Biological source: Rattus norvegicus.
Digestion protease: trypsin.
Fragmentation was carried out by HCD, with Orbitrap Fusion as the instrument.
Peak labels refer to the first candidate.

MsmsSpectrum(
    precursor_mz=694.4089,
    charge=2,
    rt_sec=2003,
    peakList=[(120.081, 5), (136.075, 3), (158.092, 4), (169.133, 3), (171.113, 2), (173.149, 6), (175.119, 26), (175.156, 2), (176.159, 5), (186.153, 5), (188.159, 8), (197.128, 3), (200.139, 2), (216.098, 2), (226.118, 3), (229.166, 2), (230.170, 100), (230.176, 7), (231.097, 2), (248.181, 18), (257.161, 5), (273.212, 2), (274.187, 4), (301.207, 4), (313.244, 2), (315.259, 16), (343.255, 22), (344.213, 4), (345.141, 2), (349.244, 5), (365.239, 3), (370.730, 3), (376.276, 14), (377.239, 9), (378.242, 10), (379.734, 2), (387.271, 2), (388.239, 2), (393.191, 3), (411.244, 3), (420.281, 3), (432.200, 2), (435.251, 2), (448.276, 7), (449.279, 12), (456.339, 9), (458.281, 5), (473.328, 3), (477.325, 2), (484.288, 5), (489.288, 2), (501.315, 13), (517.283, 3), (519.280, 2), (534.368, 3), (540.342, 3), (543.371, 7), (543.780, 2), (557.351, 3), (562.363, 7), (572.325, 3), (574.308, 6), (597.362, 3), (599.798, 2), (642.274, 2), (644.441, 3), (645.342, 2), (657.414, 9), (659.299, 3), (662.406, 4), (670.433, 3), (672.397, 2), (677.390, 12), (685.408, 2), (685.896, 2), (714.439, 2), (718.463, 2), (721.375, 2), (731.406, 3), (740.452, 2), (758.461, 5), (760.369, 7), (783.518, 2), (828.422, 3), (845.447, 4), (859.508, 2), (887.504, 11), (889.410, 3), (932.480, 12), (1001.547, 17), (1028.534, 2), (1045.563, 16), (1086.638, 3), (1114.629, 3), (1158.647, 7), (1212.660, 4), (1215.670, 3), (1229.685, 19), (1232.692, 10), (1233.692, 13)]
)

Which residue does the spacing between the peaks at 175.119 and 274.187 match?
The difference is 99.068, which corresponds to valine (V), residue mass 99.068.

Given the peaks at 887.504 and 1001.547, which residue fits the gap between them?
Subtraction gives 114.043, which matches the residue mass of asparagine (N) (114.043).

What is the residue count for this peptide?
Number of residues: 10.

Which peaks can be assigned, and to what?
mz,ion
158.092,y1-NH3
175.119,y1
230.170,whole tag
257.161,y2-NH3
274.187,y2
315.259,a1
343.255,b1
345.141,internal NTE
387.271,y3
456.339,b2
484.288,y4-NH3
501.315,y4
543.371,b3
657.414,b4
685.408,p-H2O^2+
685.896,p-NH3^2+
731.406,y6
740.452,b5-H2O
758.461,b5
828.422,y7-NH3
845.447,y7
859.508,a6
887.504,b6
932.480,y8
1001.547,b7
1028.534,y9-NH3
1045.563,y9
1086.638,a8
1114.629,b8

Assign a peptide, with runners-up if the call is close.
1. [TMT6plex]-IISNTENLVR 99%

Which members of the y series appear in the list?
y1, y2, y3, y4, y6, y7, y8 and y9.

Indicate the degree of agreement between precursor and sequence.
m/z calculated: 694.4090. Resulting error: -0.1 ppm.